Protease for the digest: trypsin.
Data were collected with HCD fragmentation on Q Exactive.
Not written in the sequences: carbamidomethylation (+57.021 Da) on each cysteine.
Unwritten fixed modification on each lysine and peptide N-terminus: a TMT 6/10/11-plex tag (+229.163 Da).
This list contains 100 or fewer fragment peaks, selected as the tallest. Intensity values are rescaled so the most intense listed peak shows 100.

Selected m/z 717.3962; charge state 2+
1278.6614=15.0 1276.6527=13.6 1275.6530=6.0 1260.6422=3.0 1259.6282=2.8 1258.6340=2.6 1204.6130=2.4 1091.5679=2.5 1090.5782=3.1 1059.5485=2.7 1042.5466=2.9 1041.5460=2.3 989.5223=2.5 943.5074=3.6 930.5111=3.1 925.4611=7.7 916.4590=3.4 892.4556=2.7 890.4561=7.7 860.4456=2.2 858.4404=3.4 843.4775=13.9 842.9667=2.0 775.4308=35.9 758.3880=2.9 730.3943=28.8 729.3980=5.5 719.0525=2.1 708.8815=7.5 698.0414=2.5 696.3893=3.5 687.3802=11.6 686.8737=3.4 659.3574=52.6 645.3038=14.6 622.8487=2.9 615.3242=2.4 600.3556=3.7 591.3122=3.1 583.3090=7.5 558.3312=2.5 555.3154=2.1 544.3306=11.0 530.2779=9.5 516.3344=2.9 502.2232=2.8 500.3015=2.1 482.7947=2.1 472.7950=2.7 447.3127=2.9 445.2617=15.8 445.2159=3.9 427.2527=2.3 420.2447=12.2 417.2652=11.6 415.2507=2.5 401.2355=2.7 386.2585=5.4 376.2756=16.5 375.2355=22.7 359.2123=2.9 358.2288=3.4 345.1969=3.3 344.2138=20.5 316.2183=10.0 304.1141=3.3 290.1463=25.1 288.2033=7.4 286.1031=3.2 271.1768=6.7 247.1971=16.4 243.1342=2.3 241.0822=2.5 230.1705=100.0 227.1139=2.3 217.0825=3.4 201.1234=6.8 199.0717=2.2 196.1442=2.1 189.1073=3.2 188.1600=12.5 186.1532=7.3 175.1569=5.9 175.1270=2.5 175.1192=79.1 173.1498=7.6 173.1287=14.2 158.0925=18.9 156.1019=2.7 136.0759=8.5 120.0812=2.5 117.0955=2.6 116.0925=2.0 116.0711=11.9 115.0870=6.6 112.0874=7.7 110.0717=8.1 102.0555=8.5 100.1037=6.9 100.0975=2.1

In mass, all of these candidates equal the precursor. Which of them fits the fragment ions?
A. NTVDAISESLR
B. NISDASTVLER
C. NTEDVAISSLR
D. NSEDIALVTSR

A, peptide NTVDAISESLR.

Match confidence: 0.99
Annotated peaks: [(102.0555, "imm E"), (112.0874, "imm R-17"), (158.0925, "y1-17"), (173.1287, "int TV-28"), (175.1192, "y1"), (199.0717, "int SE-18"), (201.1234, "int TV"), (217.0825, "int SE"), (230.1705, "tag ion"), (271.1768, "y2-17"), (286.1031, "int SES-18"), (288.2033, "y2"), (304.1141, "int SES"), (316.2183, "a1"), (344.2138, "b1"), (375.2355, "y3"), (417.2652, "a2"), (427.2527, "b2-18"), (445.2617, "b2"), (516.3344, "a3"), (544.3306, "b3"), (591.3122, "y5"), (659.3574, "b4"), (708.8815, "p-17(2+)"), (730.3943, "b5"), (775.4308, "y7"), (843.4775, "b6"), (890.4561, "y8"), (930.5111, "b7"), (989.5223, "y9"), (1041.5460, "b8-18"), (1042.5466, "b8-18 13C"), (1059.5485, "b8"), (1090.5782, "y10")]